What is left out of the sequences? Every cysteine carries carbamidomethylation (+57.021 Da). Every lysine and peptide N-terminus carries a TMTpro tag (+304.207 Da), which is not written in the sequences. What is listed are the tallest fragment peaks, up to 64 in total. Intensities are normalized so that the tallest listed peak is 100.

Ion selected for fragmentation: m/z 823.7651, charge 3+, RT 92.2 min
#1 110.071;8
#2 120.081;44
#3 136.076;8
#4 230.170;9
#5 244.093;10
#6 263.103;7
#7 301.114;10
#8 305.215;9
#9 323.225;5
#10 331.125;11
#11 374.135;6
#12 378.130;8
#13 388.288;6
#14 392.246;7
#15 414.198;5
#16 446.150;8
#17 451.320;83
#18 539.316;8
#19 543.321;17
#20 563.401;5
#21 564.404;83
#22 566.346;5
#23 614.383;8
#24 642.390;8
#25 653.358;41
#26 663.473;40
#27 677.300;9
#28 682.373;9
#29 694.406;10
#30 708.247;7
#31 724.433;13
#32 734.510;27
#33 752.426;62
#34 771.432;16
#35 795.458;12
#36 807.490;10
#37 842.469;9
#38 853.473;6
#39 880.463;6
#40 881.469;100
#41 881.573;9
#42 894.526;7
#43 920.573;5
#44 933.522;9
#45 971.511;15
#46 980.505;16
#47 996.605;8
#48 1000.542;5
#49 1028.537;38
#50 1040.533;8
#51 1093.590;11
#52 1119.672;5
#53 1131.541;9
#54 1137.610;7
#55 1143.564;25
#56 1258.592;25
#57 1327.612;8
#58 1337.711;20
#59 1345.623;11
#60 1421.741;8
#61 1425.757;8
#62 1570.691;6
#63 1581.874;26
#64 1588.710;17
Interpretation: SFNVEFDDSQDFAVLK
Assignment confidence: confident
Precursor error: +0.6 ppm
Matched intensity: 68%
Cleavages seen: 15 of 15
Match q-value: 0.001
Observed mass: 2468.273 Da
Residues the ladder does not order: none
Fragment assignments: {"120.081": "Imm-F", "244.093": "int QD", "263.103": "int FD", "305.215": "whole tag", "331.125": "int DSQ", "378.130": "int FDD", "392.246": "b1", "446.150": "int DDSQ", "451.320": "y1", "539.316": "b2", "564.404": "y2", "653.358": "b3", "663.473": "y3", "724.433": "a4", "734.510": "y4", "752.426": "b4", "853.473": "a5", "881.469": "b5", "881.573": "y5", "996.605": "y6", "1000.542": "a6", "1028.537": "b6", "1143.564": "b7", "1258.592": "b8", "1327.612": "b9-H2O", "1345.623": "b9", "1570.691": "b11-H2O", "1588.710": "b11"}

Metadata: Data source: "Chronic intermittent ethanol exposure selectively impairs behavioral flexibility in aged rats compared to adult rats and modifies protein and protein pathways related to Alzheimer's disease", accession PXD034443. organism=Rattus norvegicus. Sample conditions: material: hippocampus; time: young adult (8 weeks old at start); tmt mix: ethanol gavage and water gavage rats; fraction: 23. The sample was digested using trypsin. Recorded on Q Exactive HF.